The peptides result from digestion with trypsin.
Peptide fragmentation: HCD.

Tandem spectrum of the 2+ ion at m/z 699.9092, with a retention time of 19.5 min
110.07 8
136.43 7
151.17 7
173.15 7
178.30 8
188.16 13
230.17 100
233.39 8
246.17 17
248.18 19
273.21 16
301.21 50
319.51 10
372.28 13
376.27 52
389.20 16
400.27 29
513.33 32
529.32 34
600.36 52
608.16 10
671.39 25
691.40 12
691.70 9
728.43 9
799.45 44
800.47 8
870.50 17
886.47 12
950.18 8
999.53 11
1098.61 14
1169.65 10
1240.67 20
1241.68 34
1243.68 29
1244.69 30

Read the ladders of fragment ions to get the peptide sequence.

For the precursor at m/z 699.9092 in charge state 2+, the neutral mass is 1397.804 Da.

y ladder, starting at 19.018 for water plus a proton, read from the C-terminus:
y1 376.27: +357.25 = K(+229.16)
y2 513.33: +137.06 = H
y4 728.43: +215.10 = a gap that could be N + T, or Q + S
y6 870.50: +142.07 = possibly A + A
y7 999.53: +129.03 = E
y8 1098.61: +99.08 = V
Delta (MH+ - last y): 300.20 = A with the terminal +229.16

b ladder, read from the N-terminal end, beginning with a proton (1.007):
b1 301.21: +300.20 = A with the terminal +229.16
b2 400.27: +99.06 = V
b3 529.32: +129.05 = E
b4 600.36: +71.04 = A
b5 671.39: +71.03 = A
b6 799.45: +128.06 = Q
b7 886.47: +87.02 = S
From: last b ion; to: whole peptide (MH+ - H2O); difference: 494.33 = a gap that could be H + K(+229.16)

Result: [+229.1629]-AVEAAQSHK[+229.1629], 1397.803 Da (calculated).

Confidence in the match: 99%
Ions assigned: imm. H at 110.07; whole tag at 230.17; a1 at 273.21; b1 at 301.21; a2 at 372.28; y1 at 376.27; b2 at 400.27; y2 at 513.33; b3 at 529.32; b4 at 600.36; b5 at 671.39; prec-NH3^2+ at 691.40; y4 at 728.43; b6 at 799.45; y6 at 870.50; b7 at 886.47; y7 at 999.53; y8 at 1098.61